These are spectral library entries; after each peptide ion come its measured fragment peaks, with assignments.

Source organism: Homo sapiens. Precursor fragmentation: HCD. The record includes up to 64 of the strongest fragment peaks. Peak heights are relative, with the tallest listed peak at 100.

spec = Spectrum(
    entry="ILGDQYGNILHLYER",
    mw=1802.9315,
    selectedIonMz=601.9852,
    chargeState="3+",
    mzs=[112.087,115.087,120.081,133.061,136.076,143.118,147.113,157.109,158.093,173.056,175.119,190.083,199.108,199.181,201.124,202.119,227.103,227.113,227.176,233.165,244.093,245.125,251.151,261.160,262.151,273.120,283.144,301.115,303.166,304.162,311.139,315.203,335.136,340.187,341.219,358.209,375.236,399.224,409.208,427.219,444.246,446.166,467.225,487.251,504.278,506.272,523.287,541.299,559.309,565.310,566.291,567.280,580.310,583.321,584.303,717.369,789.391,830.454,840.434,892.433,943.541,1057.574,1114.601,1277.661],
    intensities=[5,4,11,4,13,6,4,6,8,5,100,4,9,42,5,4,49,3,11,4,5,15,4,5,9,4,10,11,4,4,5,5,5,42,5,24,89,4,7,10,6,4,12,5,4,7,5,13,4,12,9,4,16,45,61,31,4,31,4,9,7,6,32,16],
    ann=["imm(R-17)","","","","imm(Y)","","","y(1)-18","y(1)-17","","y(1)","","","a(2)","","","","","b(2)","","","","","","","","","internal GDQ","","y(2)","","","internal YGN","","internal NIL","","","b(4)","","","","","y(3)","","","","","","","","","","y(4)","","","y(5)","y(13)^2","y(6)","","","y(7)","y(8)","y(9)","y(10)"]
)
Est. probability: 0.99